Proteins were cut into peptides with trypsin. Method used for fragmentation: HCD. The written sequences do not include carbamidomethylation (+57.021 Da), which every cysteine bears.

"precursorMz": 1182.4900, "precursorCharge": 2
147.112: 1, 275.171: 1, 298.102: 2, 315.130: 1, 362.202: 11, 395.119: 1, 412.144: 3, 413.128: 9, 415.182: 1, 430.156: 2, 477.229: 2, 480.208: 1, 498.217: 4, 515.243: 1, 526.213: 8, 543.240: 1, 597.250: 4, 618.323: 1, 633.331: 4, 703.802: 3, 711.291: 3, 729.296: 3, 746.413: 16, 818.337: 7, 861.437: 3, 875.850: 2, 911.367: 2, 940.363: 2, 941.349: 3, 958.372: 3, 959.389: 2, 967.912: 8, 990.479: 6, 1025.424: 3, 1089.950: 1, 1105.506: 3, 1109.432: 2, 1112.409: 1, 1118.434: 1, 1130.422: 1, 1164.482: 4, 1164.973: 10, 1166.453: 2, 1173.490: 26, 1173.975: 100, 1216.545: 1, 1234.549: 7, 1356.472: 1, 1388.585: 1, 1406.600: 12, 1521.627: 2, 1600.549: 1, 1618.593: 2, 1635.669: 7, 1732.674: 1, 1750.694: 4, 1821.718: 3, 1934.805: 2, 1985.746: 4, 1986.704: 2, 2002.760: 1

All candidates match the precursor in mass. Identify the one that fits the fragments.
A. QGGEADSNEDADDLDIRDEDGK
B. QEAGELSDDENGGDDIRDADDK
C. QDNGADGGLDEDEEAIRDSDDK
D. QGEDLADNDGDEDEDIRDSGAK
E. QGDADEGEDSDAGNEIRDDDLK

D, peptide QGEDLADNDGDEDEDIRDSGAK.

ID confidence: 99%
Peaks accounted for: {"147.112": "y1+", "275.171": "y3+", "362.202": "y4+", "477.229": "y5+", "633.331": "y6+", "746.413": "y7+", "861.437": "y8+", "990.479": "y9+", "1105.506": "y10+", "1234.549": "y11+", "1406.600": "y13+", "703.802": "y13++", "1521.627": "y14+", "1635.669": "y15+", "818.337": "y15++", "1750.694": "y16+", "875.850": "y16++", "1821.718": "y17+", "911.367": "y17++", "1934.805": "y18+", "967.912": "y18++", "1025.424": "y19++", "1089.950": "y20++", "315.130": "b3+", "430.156": "b4+", "543.240": "b5+", "729.296": "b7+", "958.372": "b9+", "1130.422": "b11+", "2002.760": "b18+", "1109.432": "b21++", "1216.545": "y11-H2O+", "1388.585": "y13-H2O+", "1732.674": "y16-H2O+", "959.389": "y18-NH3++", "298.102": "b3-NH3+", "412.144": "b4-H2O+", "413.128": "b4-NH3+", "526.213": "b5-NH3+", "597.250": "b6-NH3+", "711.291": "b7-H2O+", "940.363": "b9-H2O+", "941.349": "b9-NH3+", "1112.409": "b11-H2O+", "1356.472": "b13-H2O+", "1600.549": "b15-H2O+", "1985.746": "b18-NH3+", "515.243": "a5+", "1173.490": "parent-H2O++", "1173.975": "parent-NH3++", "415.182": "internal GEDL"}